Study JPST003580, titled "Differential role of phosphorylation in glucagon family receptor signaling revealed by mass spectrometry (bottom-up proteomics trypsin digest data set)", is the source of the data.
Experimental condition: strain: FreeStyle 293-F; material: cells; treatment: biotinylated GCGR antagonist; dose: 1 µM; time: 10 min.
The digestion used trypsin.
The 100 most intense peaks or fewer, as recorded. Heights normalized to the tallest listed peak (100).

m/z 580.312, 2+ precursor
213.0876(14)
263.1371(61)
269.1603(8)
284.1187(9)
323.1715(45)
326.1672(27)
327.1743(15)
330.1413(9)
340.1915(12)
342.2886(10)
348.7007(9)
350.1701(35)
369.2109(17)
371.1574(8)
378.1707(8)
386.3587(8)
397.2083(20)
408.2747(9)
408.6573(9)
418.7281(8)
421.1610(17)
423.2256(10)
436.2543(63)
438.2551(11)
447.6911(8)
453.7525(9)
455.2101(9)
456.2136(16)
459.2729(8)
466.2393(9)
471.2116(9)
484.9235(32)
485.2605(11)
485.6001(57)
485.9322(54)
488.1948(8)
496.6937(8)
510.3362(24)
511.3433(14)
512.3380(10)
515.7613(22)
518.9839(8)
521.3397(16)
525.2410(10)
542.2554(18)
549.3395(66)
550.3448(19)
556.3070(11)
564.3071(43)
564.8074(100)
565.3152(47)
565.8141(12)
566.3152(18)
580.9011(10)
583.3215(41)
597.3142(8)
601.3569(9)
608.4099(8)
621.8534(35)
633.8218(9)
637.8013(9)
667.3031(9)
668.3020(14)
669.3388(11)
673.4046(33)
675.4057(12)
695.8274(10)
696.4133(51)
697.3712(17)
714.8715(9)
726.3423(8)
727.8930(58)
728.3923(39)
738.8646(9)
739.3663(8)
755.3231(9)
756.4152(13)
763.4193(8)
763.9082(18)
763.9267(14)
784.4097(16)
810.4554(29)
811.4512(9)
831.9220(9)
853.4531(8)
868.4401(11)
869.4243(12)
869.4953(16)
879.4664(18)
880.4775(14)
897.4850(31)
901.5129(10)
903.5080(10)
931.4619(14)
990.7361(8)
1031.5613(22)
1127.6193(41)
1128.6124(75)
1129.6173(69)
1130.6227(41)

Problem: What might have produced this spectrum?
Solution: LPPQIFNSPF (secure)

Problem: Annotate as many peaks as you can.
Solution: 549.34 b5, 436.25 b4, 263.14 y2, 696.41 b6, 350.17 y3, 897.49 b8, 810.46 b7, 550.34 b5 isotope, 879.47 b8-H2O, 880.48 b8-H2O isotope, 931.46 y8-H2O

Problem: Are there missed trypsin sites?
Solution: No missed sites.

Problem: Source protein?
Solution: Probable helicase with zinc finger domain (HELZ, P42694), residues 1653 to 1662.

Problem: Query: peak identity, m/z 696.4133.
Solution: The annotation at m/z 696.4133 is b6, which stands for the first 6 residues (LPPQIF), charge 1+.